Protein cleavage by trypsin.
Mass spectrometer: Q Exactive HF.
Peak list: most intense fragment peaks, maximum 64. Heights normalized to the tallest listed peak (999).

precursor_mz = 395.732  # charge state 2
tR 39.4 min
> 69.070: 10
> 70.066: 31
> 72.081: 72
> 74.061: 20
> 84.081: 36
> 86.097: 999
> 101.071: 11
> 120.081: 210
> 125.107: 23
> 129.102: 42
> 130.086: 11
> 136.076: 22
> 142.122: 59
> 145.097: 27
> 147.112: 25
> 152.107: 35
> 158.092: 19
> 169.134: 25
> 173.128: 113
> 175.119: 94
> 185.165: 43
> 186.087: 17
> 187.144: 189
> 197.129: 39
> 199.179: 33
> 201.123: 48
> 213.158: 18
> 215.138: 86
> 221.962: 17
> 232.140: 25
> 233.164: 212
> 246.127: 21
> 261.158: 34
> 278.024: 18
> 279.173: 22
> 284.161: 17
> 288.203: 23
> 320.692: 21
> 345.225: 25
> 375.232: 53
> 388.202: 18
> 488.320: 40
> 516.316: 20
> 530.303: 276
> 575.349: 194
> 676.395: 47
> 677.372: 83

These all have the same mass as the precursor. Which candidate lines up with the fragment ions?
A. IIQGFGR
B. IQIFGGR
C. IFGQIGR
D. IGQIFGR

Chosen: C (IFGQIGR). Count of matched b and y ions: 3 for A, 3 for B, 6 for C and 3 for D.

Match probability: 0.95
Labelled peaks:
mz,ion
86.097,imm(L/I)
101.071,imm(Q)
120.081,imm(F)
158.092,y1-17
175.119,y1
186.087,internal-GQ
232.140,y2
233.164,a2
261.158,b2
345.225,y3
530.303,y5
677.372,y6
Likely co-fragmented peptide: LTSLSLR (2+), giving b2 215.138, y2 288.203, y3 375.232, y4 488.320, y5 575.349, y6 676.395